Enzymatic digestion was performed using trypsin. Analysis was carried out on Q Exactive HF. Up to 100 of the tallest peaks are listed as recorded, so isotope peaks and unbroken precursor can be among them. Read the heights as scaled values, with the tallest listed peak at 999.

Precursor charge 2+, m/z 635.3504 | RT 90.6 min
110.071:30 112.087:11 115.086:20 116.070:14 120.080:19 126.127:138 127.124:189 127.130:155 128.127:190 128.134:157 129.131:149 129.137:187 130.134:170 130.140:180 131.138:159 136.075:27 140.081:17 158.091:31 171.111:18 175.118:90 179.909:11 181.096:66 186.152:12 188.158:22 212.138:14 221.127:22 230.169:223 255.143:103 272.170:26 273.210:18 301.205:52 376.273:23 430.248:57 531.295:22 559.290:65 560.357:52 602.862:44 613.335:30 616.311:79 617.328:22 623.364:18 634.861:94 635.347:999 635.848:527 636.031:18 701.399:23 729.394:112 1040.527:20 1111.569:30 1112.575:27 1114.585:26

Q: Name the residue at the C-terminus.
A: R (arginine).

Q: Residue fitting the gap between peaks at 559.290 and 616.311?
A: The residue mass of glycine (G) is 57.021, which matches the gap of 57.021.

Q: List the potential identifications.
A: (tmt)-AEEGLPTAPR
Estimated confidence: 0.99
Other candidates: -

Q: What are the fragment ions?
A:
R-NH3 immonium: 112.087
tag reporter: 126.127
tag reporter: 127.124
tag reporter: 127.130
tag reporter: 128.127
tag reporter: 128.134
tag reporter: 129.131
tag reporter: 129.137
tag reporter: 130.134
tag reporter: 130.140
tag reporter: 131.138
y1-NH3: 158.091
GL internal: 171.111
y1: 175.118
cleaved tag: 230.169
y2-NH3: 255.143
y2: 272.170
a1: 273.210
b1: 301.205
b2: 430.248
a3: 531.295
b3: 559.290
b4: 616.311
p++: 635.347
p++ 13C: 635.848
a5: 701.399
b5: 729.394

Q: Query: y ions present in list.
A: y1 and y2.

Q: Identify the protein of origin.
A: UPF0688 protein C1orf174 homolog (Q5M951, Rattus norvegicus), residues 129 to 138; it is shared, with other genes numbering 2.

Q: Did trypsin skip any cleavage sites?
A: None.